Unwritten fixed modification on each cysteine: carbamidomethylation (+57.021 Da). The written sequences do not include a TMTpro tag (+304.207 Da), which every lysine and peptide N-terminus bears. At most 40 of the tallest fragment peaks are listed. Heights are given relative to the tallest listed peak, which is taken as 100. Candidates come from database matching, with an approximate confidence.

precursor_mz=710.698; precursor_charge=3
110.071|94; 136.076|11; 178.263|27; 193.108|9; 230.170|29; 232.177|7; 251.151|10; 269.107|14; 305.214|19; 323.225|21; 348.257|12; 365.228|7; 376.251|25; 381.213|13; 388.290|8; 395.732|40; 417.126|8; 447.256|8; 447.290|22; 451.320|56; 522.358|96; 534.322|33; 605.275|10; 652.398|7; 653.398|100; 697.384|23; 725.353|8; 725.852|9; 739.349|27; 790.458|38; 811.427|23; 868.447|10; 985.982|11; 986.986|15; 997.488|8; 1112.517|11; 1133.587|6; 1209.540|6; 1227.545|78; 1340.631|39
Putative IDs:
  AASYNGEDDLHMAK - 0.99
Matched intensity: 81%
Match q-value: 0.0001
Precursor neutral mass: 2129.072 Da
Fragment assignments:
- imm. H, 110.071
- imm. Y, 136.076
- int LH, 251.151
- int HM, 269.107
- tag ion, 305.214
- a_1, 348.257
- b_1, 376.251
- y_4++, 395.732
- int GEDD, 417.126
- b_2, 447.290
- y_1, 451.320
- y_2, 522.358
- b_3, 534.322
- y_3, 653.398
- b_4, 697.384
- b_11++, 739.349
- y_4, 790.458
- b_5, 811.427
- b_6, 868.447
- b_7, 997.488
- b_8, 1112.517
- y_7, 1133.587
- b_9-H2O, 1209.540
- b_9, 1227.545
- b_10, 1340.631

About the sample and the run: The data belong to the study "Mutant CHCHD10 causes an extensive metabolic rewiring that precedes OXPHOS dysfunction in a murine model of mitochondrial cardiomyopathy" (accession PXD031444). The sample was obtained from Mus musculus. Sample details: material: heart. Proteolysis was carried out with trypsin. The instrument in this experiment was Orbitrap Fusion Lumos; ions were fragmented by HCD.